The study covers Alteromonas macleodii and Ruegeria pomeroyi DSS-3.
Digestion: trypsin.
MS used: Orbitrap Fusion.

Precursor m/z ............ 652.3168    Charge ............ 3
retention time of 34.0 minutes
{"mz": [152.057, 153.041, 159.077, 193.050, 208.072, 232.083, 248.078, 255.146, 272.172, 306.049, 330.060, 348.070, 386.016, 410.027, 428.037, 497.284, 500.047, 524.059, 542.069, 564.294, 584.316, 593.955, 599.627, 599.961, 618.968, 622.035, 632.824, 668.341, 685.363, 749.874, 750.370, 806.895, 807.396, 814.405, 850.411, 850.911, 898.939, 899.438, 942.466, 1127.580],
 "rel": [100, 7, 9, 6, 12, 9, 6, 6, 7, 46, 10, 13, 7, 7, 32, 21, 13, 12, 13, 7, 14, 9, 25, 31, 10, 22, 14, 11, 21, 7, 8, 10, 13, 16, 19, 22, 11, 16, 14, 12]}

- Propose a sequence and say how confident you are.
  TGPSNYAHGKQETSPQPR 99%

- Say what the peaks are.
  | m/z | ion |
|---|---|
| 599.961 | y16³⁺ 13C |
| 599.627 | y16³⁺ |
| 850.911 | y15²⁺ 13C |
| 497.284 | y4 |
| 685.363 | y6 |
| 850.411 | y15²⁺ |
| 899.438 | y16²⁺ 13C |
| 814.405 | y7 |
| 942.466 | y8 |
| 632.824 | y11²⁺ |
| 584.316 | y5 |
| 807.396 | y14²⁺ 13C |
| 1127.580 | y10 |
| 668.341 | y12²⁺ |
| 898.939 | y16²⁺ |
| 806.895 | y14²⁺ |
| 159.077 | b2 |
| 750.370 | y13²⁺ 13C |
| 749.874 | y13²⁺ |
| 564.294 | y10²⁺ |
| 272.172 | y2 |
| 255.146 | y2-NH3 |